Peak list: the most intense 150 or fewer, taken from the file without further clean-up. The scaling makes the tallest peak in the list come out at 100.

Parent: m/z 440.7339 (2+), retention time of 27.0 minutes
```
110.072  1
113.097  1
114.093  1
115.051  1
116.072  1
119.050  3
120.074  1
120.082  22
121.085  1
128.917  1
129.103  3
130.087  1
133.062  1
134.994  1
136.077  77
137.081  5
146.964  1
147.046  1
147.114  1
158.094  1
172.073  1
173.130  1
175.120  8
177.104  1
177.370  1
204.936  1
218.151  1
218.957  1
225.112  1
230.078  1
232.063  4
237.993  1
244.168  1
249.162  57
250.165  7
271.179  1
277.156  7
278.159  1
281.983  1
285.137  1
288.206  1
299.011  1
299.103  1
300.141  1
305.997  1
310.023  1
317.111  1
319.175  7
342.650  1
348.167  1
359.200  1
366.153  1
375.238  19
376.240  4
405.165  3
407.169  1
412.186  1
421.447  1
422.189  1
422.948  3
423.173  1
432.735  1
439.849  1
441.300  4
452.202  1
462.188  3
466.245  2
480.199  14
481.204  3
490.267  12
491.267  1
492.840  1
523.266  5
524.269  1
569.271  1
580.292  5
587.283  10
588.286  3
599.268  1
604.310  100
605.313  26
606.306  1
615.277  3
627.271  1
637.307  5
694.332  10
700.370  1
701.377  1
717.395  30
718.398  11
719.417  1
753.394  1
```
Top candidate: YLNDSLR (confident, 99%)
Molecular formula: C38H61N11O13 | Precursor error: +9.3 ppm | Share of listed intensity explained: 74% | Bond coverage: 6 of 6 | Protein match: Homeobox protein Mohawk (MKX, Q8IYA7) | Position in protein: 226-232 | Stretches of unproven order: none
Assigned peaks: 136.08 -> Y immonium; 137.08 -> Y immonium 13C; 158.09 -> y1-NH3; 175.12 -> y1; 230.08 -> int(ND); 249.16 -> a2; 250.17 -> a2 13C; 271.18 -> y2-NH3; 277.16 -> b2; 278.16 -> b2 13C; 288.21 -> y2; 299.10 -> int(NDS-H2O); 317.11 -> int(NDS); 359.20 -> y6^2; 375.24 -> y3; 376.24 -> y3 13C; 490.27 -> y4; 491.27 -> y4 13C; 587.28 -> y5-NH3; 588.29 -> y5-NH3 13C; 604.31 -> y5; 605.31 -> y5 13C; 700.37 -> y6-NH3; 701.38 -> y6-NH3 13C; 717.40 -> y6; 718.40 -> y6 13C

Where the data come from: Species of origin: Homo sapiens. The protein sample was treated with trypsin for digestion. How were the ions fragmented? By HCD.